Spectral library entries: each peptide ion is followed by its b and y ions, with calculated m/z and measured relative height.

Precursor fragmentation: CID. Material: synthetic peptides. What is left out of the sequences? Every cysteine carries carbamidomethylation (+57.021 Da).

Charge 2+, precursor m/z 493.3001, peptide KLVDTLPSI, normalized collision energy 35
857.498, 2 = y8
854.498, 16 = b8
767.466, 3 = b7
744.414, 2 = y7
670.413, 100 = b6
645.345, 8 = y6
557.329, 11 = b5
530.318, 2 = y5
456.282, 5 = b4
429.271, 12 = y4
427.753, 9 = b8(2+)
384.237, 3 = b7(2+)
341.255, 8 = b3
335.710, 1 = b6(2+)
316.187, 77 = y3
279.168, 1 = b5(2+)
242.186, 2 = b2
219.134, 3 = y2

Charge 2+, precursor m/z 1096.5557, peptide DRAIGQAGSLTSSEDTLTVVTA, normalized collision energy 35
1920.976, 1 = y20
1902.940, 5 = b19
1849.939, 1 = y19
1803.872, 4 = b18
1736.855, 4 = y18
1702.824, 17 = b17
1679.833, 1 = y17
1589.740, 5 = b16
1551.775, 2 = y16
1488.693, 7 = b15
1480.738, 2 = y15
1423.716, 2 = y14
1373.666, 7 = b14
1336.684, 2 = y13
1244.623, 6 = b13
1223.600, 5 = y12
1157.591, 8 = b12
1122.552, 2 = y11
1070.559, 19 = b11
1052.032, 78 = b21(2+)
1039.042, 18 = y21(2+)
1035.520, 5 = y10
1001.508, 100 = b20(2+)
969.511, 24 = b10
951.974, 35 = b19(2+)
948.488, 3 = y9
902.440, 13 = b18(2+)
856.427, 7 = b9
851.916, 11 = b17(2+)
819.446, 1 = y8
795.374, 5 = b16(2+)
769.395, 5 = b8
744.850, 1 = b15(2+)
712.374, 9 = b7
704.419, 2 = y7
687.336, 1 = b14(2+)
641.337, 9 = b6
603.371, 2 = y6
579.299, 1 = b12(2+)
535.783, 1 = b11(2+)
513.278, 2 = b5
490.287, 3 = y5
456.257, 5 = b4
389.239, 1 = y4
343.172, 1 = b3

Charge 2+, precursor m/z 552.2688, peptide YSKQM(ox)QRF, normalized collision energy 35
940.467, 2 = y7
938.451, 1 = b7
853.435, 15 = y6
782.350, 4 = b6
725.340, 75 = y5
654.292, 5 = b5
597.281, 31 = y4
507.256, 22 = b4
470.737, 69 = y7(2+)
469.729, 46 = b7(2+)
450.246, 17 = y3
427.221, 100 = y6(2+)
391.679, 1 = b6(2+)
379.198, 10 = b3
363.174, 2 = y5(2+)
327.649, 1 = b5(2+)
322.187, 12 = y2
299.144, 1 = y4(2+)
251.103, 5 = b2
166.086, 1 = y1

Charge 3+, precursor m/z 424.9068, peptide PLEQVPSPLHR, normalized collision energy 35
1062.569, 1 = y9
961.535, 1 = b9
933.526, 1 = y8
805.468, 1 = y7
751.398, 9 = b7
706.399, 36 = y6
664.366, 1 = b6
609.347, 14 = y5
588.330, 11 = y10(2+)
567.314, 61 = b5
549.801, 6 = b10(2+)
531.788, 24 = y9(2+)
522.315, 71 = y4
468.245, 36 = b4
467.267, 3 = y8(2+)
425.262, 1 = y3
403.238, 4 = y7(2+)
353.703, 100 = y6(2+)
340.187, 7 = b3
312.178, 10 = y2
305.177, 1 = y5(2+)
261.661, 37 = y4(2+)
213.135, 1 = y3(2+)
211.144, 9 = b2
175.119, 6 = y1

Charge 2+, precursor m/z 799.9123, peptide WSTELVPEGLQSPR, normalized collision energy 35
1424.706, 1 = b13
1412.738, 1 = y13
1327.653, 1 = b12
1325.706, 1 = y12
1240.621, 3 = b11
1224.658, 1 = y11
1112.562, 1 = b10
1095.616, 4 = y10
999.478, 1 = b9
982.532, 14 = y9
942.457, 1 = b8
883.463, 100 = y8
813.414, 1 = b7
786.410, 1 = y7
716.361, 27 = b6
663.357, 1 = y12(2+)
657.368, 3 = y6
617.293, 4 = b5
612.833, 1 = y11(2+)
600.346, 1 = y5
548.311, 1 = y10(2+)
504.209, 1 = b4
487.262, 2 = y4
442.235, 1 = y8(2+)
375.166, 1 = b3
359.204, 2 = y3
274.119, 1 = b2
272.172, 1 = y2

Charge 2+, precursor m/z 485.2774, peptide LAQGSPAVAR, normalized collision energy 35
856.464, 2 = y9
795.436, 1 = b9
785.426, 12 = y8
724.399, 4 = b8
657.368, 63 = y7
625.330, 1 = b7
600.346, 13 = y6
554.293, 1 = b6
513.314, 49 = y5
457.241, 18 = b5
428.735, 15 = y9(2+)
416.262, 1 = y4
393.217, 100 = y8(2+)
370.208, 5 = b4
345.224, 3 = y3
329.188, 3 = y7(2+)
313.187, 14 = b3
300.677, 1 = y6(2+)
257.161, 3 = y5(2+)
246.156, 16 = y2
185.128, 8 = b2
175.119, 1 = y1